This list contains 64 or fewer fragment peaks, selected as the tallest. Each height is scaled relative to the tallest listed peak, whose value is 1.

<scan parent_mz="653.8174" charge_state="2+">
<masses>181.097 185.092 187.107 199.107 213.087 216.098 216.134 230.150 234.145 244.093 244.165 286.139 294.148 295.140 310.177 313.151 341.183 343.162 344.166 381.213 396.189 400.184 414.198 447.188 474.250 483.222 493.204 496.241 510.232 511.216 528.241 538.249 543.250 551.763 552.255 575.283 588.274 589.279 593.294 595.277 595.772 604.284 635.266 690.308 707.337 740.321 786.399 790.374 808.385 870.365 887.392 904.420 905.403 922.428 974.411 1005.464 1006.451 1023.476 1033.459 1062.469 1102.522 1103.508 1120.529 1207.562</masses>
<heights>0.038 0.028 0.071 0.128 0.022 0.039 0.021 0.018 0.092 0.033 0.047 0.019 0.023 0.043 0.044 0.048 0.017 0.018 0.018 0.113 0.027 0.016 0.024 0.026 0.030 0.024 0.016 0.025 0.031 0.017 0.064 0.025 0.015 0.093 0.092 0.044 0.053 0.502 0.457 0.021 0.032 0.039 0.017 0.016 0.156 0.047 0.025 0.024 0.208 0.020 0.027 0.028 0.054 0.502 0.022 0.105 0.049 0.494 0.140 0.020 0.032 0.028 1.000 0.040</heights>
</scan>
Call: VSPTNTNPDFSK
ID confidence: 0.99
Monoisotopic mass: 1305.6201 Da
Precursor error: +0.1 ppm
Protein match: E3 ubiquitin-protein ligase UBR2 (UBR2, Q07963)
Location: 393-404
Precursor neutral mass: 1305.620 Da
Peak labels: 181.097 = int PT-H2O, 185.092 = int SP, 187.107 = b2, 199.107 = int PT, 213.087 = int PD, 216.098 = int TN, 216.134 = y2-H2O, 234.145 = y2, 286.139 = int SPT, 295.140 = int PTN-H2O, 313.151 = int PTN, 381.213 = y3, 400.184 = int SPTN, 414.198 = int PTNT, 447.188 = int PDFS, 496.241 = y4, 528.241 = int PTNTN, 551.763 = y10-H2O²⁺, 552.255 = y10-NH3²⁺, 575.283 = y5-H2O, 593.294 = y5, 595.277 = y11-H2O²⁺, 595.772 = y11-NH3²⁺, 604.284 = y11²⁺, 690.308 = y6-NH3, 707.337 = y6, 790.374 = y7-H2O, 808.385 = y7, 904.420 = y8-H2O, 905.403 = y8-NH3, 922.428 = y8, 1005.464 = y9-H2O, 1006.451 = y9-NH3, 1023.476 = y9, 1102.522 = y10-H2O, 1103.508 = y10-NH3, 1120.529 = y10, 1207.562 = y11

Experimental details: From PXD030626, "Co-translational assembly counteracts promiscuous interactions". This sample is of Saccharomyces cerevisiae origin. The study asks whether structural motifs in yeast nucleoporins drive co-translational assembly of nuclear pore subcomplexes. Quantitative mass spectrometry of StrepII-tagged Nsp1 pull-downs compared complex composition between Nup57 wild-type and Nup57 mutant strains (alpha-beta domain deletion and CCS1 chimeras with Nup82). Experimental condition: material: affinity pull-down eluate. Digestion protease: trypsin. The peptides were measured on Orbitrap Fusion Lumos. The peak lists were processed by MaxQuant, which moves fragments of known charge to their 1+ m/z.